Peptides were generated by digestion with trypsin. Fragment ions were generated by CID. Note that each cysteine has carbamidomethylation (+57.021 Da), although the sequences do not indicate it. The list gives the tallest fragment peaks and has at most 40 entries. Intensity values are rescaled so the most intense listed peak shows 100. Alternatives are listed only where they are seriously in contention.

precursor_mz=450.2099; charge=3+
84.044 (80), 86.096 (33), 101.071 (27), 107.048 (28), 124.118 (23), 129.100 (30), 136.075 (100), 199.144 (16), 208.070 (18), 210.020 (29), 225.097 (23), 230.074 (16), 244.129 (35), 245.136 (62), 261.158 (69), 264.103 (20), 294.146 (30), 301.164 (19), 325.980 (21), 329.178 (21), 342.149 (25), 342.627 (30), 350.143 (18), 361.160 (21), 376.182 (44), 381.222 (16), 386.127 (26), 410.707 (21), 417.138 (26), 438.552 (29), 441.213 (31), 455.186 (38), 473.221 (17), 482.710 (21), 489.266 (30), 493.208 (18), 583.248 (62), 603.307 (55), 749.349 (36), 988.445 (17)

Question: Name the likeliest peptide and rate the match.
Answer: SHTEQYNLDNK
Reliability: confident, 99%

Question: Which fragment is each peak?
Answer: [(261.158, "y2+ +NK"), (376.182, "y3+ +D"), (489.266, "y4+ +L"), (245.136, "y4++"), (603.307, "y5+ +N"), (225.097, "b2+ +SH"), (455.186, "b4+ +TE"), (583.248, "b5+ +Q"), (244.129, "y2-NH3+"), (749.349, "y6-NH3+"), (230.074, "int. DN"), (84.044, "Imm-E-H2O"), (86.096, "Imm-L/I"), (101.071, "Imm-Q"), (136.075, "Imm-Y")]

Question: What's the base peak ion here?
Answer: You are looking at Imm-Y at m/z 136.075, which corresponds to the immonium ion of tyrosine.

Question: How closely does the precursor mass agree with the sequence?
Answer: The error is +1.7 ppm, given a calculated m/z of 450.2091.

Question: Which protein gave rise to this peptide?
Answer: Cytochrome B6 (petB, I3R2S4), residues 61 to 71.

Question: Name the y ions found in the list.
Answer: y2, y3, y4 and y5.